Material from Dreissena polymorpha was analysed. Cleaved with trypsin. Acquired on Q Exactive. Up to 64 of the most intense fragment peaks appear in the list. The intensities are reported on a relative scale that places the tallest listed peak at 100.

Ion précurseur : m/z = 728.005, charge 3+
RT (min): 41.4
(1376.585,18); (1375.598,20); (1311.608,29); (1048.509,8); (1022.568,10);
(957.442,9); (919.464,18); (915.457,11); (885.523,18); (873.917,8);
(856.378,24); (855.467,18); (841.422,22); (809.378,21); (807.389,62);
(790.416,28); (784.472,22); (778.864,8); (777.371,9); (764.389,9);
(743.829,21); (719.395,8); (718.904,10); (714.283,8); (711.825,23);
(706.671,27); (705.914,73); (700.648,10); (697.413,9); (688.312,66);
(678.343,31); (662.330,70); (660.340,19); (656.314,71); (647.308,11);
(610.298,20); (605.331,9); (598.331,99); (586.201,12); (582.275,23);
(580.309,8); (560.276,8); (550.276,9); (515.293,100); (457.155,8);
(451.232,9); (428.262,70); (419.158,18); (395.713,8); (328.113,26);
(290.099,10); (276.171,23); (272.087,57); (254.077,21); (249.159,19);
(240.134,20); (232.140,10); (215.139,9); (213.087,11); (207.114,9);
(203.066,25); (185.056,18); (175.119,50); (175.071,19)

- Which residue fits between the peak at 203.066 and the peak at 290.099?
  The separation is 87.033, consistent with serine (S) at residue mass 87.032.

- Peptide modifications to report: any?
  Yes, this peptide has oxidation on M14.

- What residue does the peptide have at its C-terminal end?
  Arginine, symbol R.

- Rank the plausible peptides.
  DSSFKLEPDDEEKM[+15.9949]SPVGR - 0.99

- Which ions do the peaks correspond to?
  515.293 [y5], 598.331 [y6-CH4SO], 656.314 [y12-CH4SO++], 662.330 [y6], 428.262 [y4], 688.312 [y12++], 807.389 [b7], 272.087 [b3-H2O], 175.119 [y1], 678.343 [b6], 790.416 [y7], 706.671 [precursor-CH4SO+++], 328.113 [PDD internal], 203.066 [b2], 276.171 [FK internal], 582.275 [y10++], 809.378 [y14++], 743.829 [y13-H2O++], 1375.598 [y12], 175.071 [a2], 660.340 [b6-H2O], 855.467 [y8-CH4SO], 919.464 [y8], 419.158 [b4-H2O], 185.056 [b2-H2O], 586.201 [PDDEE internal], 213.087 [PD internal], 232.140 [y2], 290.099 [b3], 777.371 [y14-CH4SO++], 550.276 [y10-CH4SO++], 451.232 [y8-H2O++], 1048.509 [y9], 395.713 [y7++], 457.155 [EPDD internal]

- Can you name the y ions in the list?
  y1, y2, y4, y5, y6, y7, y8, y9, y10, y12 and y14.

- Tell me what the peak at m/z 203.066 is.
  The peak at m/z 203.066 comes from b2, that is, the first 2 residues (DS), charge 1+.

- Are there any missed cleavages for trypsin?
  Count: 2. Location: after K5 and K13.